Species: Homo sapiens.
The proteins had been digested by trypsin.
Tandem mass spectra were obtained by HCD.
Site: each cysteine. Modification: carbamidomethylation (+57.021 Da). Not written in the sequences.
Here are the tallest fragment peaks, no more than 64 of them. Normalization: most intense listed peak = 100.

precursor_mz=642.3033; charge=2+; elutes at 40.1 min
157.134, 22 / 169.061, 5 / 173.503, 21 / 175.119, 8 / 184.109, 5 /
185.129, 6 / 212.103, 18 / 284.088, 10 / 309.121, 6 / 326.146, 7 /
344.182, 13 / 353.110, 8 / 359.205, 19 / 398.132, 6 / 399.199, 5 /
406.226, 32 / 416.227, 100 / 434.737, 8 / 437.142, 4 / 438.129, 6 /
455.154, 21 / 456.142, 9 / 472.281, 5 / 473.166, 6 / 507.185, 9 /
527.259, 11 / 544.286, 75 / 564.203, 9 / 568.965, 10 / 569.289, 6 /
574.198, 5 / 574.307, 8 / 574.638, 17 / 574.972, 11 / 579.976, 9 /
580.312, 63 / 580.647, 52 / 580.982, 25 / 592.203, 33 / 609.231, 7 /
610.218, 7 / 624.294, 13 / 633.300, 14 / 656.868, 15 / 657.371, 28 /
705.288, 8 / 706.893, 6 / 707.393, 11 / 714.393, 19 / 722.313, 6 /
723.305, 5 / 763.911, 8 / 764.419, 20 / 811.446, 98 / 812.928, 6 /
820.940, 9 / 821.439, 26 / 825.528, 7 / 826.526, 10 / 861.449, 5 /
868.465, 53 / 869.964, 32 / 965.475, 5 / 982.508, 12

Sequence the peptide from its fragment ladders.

The neutral mass is 1282.592 Da for the 2+ precursor at m/z 642.3033.

From a start of water plus a proton (19.018), the y ions read from the C-terminal end:
y1 175.119: +156.101 = R
y3 359.205: +184.086 = a mass that would fit P + S
y4 416.227: +57.022 = G
y5 544.286: +128.059 = Q
y6 657.371: +113.085 = L/I
y7 714.393: +57.022 = G
y8 811.446: +97.053 = P
y9 868.465: +57.019 = G
y10 982.508: +114.043 = N
Final y -> MH+: 301.09 = a mass that would fit D + W

From these steps alone: [301.09 Da]NGPGLQG[184.086 Da]R. L = Leu or Ile.

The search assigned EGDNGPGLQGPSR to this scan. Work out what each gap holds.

The gap of 301.09 is EGD, calculated 301.091.
The gap of 184.086 is PS, calculated 184.085.
Calculated mass 1282.590 Da; observed 1282.592 Da.

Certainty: secure, 99%
Matched peaks:
169.061: b2-18
175.119: y1
212.103: internal-GPG
284.088: b3-18
326.146: internal-NGPG
359.205: y3
398.132: b4-18
399.199: y4-17
406.226: y8^2
416.227: y4
434.737: y9^2
455.154: b5-18
456.142: b5-17
473.166: b5
527.259: y5-17
544.286: y5
609.231: b7-18
610.218: b7-17
633.300: prec-18^2
657.371: y6
714.393: y7
722.313: b8-18
811.446: y8
868.465: y9
965.475: y10-17
982.508: y10